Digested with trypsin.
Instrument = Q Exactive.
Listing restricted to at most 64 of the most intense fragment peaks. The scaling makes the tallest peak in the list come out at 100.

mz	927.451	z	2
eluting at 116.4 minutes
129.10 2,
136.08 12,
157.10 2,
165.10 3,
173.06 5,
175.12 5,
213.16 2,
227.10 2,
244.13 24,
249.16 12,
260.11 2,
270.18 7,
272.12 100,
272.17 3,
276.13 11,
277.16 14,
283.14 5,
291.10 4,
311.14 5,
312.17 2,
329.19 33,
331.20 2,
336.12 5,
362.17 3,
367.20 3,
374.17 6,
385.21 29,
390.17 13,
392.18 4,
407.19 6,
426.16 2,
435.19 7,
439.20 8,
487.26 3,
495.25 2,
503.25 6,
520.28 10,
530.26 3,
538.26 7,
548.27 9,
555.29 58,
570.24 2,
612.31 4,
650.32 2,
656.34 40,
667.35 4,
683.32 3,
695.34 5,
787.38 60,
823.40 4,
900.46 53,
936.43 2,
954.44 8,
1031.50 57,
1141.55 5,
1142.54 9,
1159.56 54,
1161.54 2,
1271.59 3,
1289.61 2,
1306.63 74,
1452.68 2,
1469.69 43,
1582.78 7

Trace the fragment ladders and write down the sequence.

The precursor ion (m/z 927.451, charge 2+) has a neutral mass of 1852.887 Da.

Take water plus a proton (19.018) as the start and read the y series from the C-terminus:
y1 175.12: +156.10 = R
y2 272.17: +97.05 = P
y3 329.19: +57.02 = G
y5 555.29: +226.10 = a gap that fits E + P (order open)
y6 656.34: +101.05 = T
y7 787.38: +131.04 = M
y8 900.46: +113.08 = L/I
y9 1031.50: +131.04 = M
y10 1159.56: +128.06 = Q
y11 1306.63: +147.07 = F
y12 1469.69: +163.06 = Y
y13 1582.78: +113.09 = L/I
Beyond the last y ion, up to the whole peptide (MH+): 271.11 = a gap that fits D + R (order open)

b ions read from the N-terminal end; the starting point is a proton (1.007):
b2 173.06: +172.05 = a gap that fits D + G (order open)
b3 272.12: +99.06 = V
b4 385.21: +113.09 = L/I
b5 548.27: +163.06 = Y
b6 695.34: +147.07 = F
b7 823.40: +128.06 = Q
b8 954.44: +131.04 = M

Combined: <172.05>VLYFQMLMT<226.10>GPR. These steps give only the mass of each gap. L stands for leucine or isoleucine, which have the same mass.

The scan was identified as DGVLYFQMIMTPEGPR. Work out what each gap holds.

172.05 Da is DG, whose residues add up to 172.048.
226.10 Da is PE, whose residues add up to 226.095.
The peptide's calculated mass is 1852.885 Da.

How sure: 0.99
Ions assigned:
- GV-CO internal, 129.10
- Imm-Y, 136.08
- GV internal, 157.10
- b2, 173.06
- y1, 175.12
- VL internal, 213.16
- PE internal, 227.10
- a3, 244.13
- LY-CO internal, 249.16
- QM internal, 260.11
- GVL internal, 270.18
- b3, 272.12
- y2, 272.17
- FQ internal, 276.13
- LY internal, 277.16
- YF-CO internal, 283.14
- YF internal, 311.14
- y3-NH3, 312.17
- y3, 329.19
- b4-H2O, 367.20
- b4, 385.21
- YFQ internal, 439.20
- a5, 520.28
- b5-H2O, 530.26
- y5-NH3, 538.26
- b5, 548.27
- y5, 555.29
- YFQM internal, 570.24
- y6, 656.34
- a6, 667.35
- b6, 695.34
- y7, 787.38
- b7, 823.40
- y8, 900.46
- b8-H2O, 936.43
- b8, 954.44
- y9, 1031.50
- y10-H2O, 1141.55
- y10-NH3, 1142.54
- y10, 1159.56
- y11-NH3, 1289.61
- y11, 1306.63
- y12-NH3, 1452.68
- y12, 1469.69
- y13, 1582.78